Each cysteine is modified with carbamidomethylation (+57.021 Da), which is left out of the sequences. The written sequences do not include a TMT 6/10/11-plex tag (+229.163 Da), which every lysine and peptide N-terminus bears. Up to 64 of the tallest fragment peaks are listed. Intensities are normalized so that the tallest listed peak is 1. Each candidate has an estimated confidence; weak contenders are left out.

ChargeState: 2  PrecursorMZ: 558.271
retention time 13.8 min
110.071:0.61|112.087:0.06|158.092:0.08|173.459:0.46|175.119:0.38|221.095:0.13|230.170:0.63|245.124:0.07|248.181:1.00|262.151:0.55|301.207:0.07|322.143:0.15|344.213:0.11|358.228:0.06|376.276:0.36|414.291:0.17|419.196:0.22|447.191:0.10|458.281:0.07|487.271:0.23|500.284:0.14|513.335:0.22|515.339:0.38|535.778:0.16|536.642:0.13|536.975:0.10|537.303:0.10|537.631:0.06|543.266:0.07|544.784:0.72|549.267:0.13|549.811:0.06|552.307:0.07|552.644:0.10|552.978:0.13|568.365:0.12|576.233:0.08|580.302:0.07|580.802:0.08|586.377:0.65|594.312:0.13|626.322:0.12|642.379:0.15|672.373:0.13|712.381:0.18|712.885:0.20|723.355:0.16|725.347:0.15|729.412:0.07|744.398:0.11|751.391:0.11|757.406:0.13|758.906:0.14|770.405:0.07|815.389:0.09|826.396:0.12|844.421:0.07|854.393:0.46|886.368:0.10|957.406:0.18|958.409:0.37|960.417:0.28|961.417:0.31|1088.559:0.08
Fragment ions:
175.119 → y1
262.151 → y2
344.213 → b1
594.312 → b3
725.347 → b4
854.393 → b5
158.092 → y1-NH3
245.124 → y2-NH3
826.396 → a5
549.267 → precursor-H2O²⁺
112.087 → Imm-R-NH3
230.170 → tag ion
Putative IDs:
- NYSMESR - 0.98
Calculated monoisotopic mass: 1114.5280 Da; Matched intensity: 22%; Bond coverage: 5 of 6; Protein: Tetratricopeptide repeat protein 39A (TTC39A, Q5SRH9); Position in protein: 578-584; Protein's organism: Homo sapiens; Residues the ladder does not order: Y2-S3

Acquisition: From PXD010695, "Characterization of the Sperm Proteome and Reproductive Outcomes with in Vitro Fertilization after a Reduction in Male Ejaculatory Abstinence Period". The analysed material came from Homo sapiens. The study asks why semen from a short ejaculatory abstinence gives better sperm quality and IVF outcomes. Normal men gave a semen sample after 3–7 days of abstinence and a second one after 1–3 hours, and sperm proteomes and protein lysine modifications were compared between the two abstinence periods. Sample details: material: sperm from semen; clinical group: normal. Protease for the digest: trypsin. Measured on Orbitrap Fusion (HCD).